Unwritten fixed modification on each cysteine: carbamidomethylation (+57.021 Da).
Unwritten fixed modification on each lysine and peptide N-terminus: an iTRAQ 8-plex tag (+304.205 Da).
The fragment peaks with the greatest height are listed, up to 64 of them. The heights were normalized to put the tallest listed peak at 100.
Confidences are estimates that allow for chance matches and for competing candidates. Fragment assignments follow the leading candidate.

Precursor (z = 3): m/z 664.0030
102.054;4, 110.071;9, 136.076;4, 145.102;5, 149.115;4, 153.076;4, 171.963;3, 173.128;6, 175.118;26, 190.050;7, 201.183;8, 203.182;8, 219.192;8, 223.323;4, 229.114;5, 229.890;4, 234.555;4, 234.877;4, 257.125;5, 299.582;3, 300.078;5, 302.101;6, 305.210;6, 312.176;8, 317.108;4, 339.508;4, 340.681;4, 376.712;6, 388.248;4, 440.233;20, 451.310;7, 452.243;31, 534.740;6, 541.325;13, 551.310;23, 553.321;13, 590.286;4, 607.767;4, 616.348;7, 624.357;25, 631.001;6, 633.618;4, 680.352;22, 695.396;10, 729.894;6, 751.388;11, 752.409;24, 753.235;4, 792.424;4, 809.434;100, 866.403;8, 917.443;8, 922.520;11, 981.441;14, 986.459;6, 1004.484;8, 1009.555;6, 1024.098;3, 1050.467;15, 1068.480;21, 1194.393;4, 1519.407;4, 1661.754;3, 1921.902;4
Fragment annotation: 175.118 = y1 +R | 312.176 = y2 +H | 440.233 = y3 +Q | 553.321 = y4 +I | 624.357 = y5 +A | 695.396 = y6 +A | 752.409 = y7 +G | 376.712 = y7(2+) | 809.434 = y8 +G | 922.520 = y9 +L | 1009.555 = y10 +S | 452.243 = b1 +M[Oxidation] | 551.310 = b2 +V | 680.352 = b3 +E | 751.388 = b4 +A | 866.403 = b5 +D | 981.441 = b6 +D | 1068.480 = b7 +S | 792.424 = y8-NH3 | 917.443 = b6-CH4SO | 1004.484 = b7-CH4SO | 1050.467 = b7-H2O | 257.125 = internal GGAA | 102.054 = imm. E | 110.071 = imm. H | 305.210 = whole tag
ID: M[Oxidation]VEADDSLGGAAIQHR 0.99
Modifications: oxidation on M1 | Chemical formula: C75[13C]7H136N25[15N]O29S | Intensity explained: 70% | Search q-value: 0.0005 | From protein: Gelsolin-like domain-containing protein (PTTT1_LOCUS46913, A0A8J9TX63) | Residues: 108-123 | Neutral mass: 1988.987 Da | Residues whose order the peaks leave open: none

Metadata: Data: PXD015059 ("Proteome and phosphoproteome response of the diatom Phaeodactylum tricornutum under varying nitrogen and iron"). The sample analysed here came from Phaeodactylum tricornutum. The sample: material: cells. The protein sample was treated with trypsin for digestion. The data come from LTQ Orbitrap Velos.